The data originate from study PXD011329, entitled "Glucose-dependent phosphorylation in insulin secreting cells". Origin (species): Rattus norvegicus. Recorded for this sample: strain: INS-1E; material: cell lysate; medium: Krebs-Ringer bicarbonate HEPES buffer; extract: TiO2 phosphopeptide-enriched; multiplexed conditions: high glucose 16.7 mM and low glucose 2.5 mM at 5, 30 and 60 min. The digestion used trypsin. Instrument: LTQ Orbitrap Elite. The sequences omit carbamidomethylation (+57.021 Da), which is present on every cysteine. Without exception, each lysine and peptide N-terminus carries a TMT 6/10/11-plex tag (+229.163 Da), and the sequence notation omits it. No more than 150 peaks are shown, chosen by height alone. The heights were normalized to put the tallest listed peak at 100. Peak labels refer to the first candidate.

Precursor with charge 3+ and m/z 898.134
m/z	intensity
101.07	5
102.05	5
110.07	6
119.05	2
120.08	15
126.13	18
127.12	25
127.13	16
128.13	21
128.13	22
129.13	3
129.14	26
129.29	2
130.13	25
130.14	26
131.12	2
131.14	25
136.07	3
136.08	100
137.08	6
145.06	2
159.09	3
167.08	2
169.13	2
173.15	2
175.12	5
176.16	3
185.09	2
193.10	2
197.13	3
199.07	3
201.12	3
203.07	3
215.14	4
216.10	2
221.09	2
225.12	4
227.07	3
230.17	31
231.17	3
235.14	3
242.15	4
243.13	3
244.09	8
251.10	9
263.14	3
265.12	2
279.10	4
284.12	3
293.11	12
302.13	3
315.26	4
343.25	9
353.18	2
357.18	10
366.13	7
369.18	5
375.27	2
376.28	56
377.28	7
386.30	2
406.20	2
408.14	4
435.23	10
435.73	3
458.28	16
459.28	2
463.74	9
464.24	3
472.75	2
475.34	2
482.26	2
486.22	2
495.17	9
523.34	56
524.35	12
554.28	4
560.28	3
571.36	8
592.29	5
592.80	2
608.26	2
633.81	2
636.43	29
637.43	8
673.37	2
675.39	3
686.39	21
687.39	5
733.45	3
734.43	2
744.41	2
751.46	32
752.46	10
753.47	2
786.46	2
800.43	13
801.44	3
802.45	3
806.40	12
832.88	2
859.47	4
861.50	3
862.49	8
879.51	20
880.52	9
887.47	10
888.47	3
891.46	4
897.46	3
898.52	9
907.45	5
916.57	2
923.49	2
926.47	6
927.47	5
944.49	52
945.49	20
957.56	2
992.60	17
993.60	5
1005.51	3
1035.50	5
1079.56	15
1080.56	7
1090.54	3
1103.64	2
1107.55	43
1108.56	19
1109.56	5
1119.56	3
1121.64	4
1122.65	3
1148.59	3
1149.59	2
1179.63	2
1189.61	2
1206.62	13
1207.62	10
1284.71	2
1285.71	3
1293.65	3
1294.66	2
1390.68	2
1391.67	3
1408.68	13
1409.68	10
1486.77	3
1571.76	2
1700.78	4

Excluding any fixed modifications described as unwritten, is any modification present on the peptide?
Nope.

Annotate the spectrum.
376.28  y1
523.34  y2
636.43  y3
751.46  y4
879.51  y5
992.60  y6
1121.64  y7
1284.71  y8
1486.77  y10
343.25  b1
458.28  b2
571.36  b3
686.39  b4
800.43  b5
887.47  b6
944.49  b7
1107.55  b8
1206.62  b9
1293.65  b10
1408.68  b11
1700.78  b13
733.45  y4-18
734.43  y4-17
861.50  y5-18
862.49  y5-17
926.47  b7-18
927.47  b7-17
1090.54  b8-17
1390.68  b11-18
315.26  a1
859.47  a6
1079.56  a8
145.06  int SG
193.10  int GY-28
203.07  int SD
215.14  int EL-28
216.10  int QD-28
221.09  int GY
225.12  int EL-18
235.14  int YV-28
242.15  int LQ
243.13  int EL
244.09  int QD
251.10  int DY-28
263.14  int YV
265.12  int YE-28
279.10  int DY
284.12  int VSD-18
293.11  int YE
302.13  int VSD
357.18  int LQD
366.13  int SDY
406.20  int YEL
408.14  int DYE
486.22  int ELQD
495.17  int SDYE
101.07  imm(Q)
102.05  imm(E)
120.08  imm(F)
136.08  imm(Y)
230.17  intact tag
126.13  tag reporter
127.12  tag reporter
127.13  tag reporter
128.13  tag reporter
128.13  tag reporter
129.13  tag reporter
129.14  tag reporter
130.13  tag reporter
130.14  tag reporter
131.14  tag reporter
137.08  imm(Y) iso1
231.17  intact tag iso1
377.28  y1 iso1
459.28  b2 iso1
524.35  y2 iso1
637.43  y3 iso1
687.39  b4 iso1
752.46  y4 iso1
753.47  y4 iso2
801.44  b5 iso1
880.52  y5 iso1
888.47  b6 iso1
945.49  b7 iso1
993.60  y6 iso1
1080.56  a8 iso1
1108.56  b8 iso1
1109.56  b8 iso2
1122.65  y7 iso1
1207.62  b9 iso1
1285.71  y8 iso1
1294.66  b10 iso1
1409.68  b11 iso1

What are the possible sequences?
IDIDNSGYVSDYELQDLFK
Probability: 99%

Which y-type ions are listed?
y1, y2, y3, y4, y5, y6, y7, y8 and y10.

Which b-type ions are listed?
b1, b2, b3, b4, b5, b6, b7, b8, b9, b10, b11 and b13.

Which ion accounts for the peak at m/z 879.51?
The peak at m/z 879.51 is the ion y5, which here means the last 5 residues (QDLFK), charge 1+.

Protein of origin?
Plastin 1 (Pls1, A0A0G2QC04), residues 23 to 41.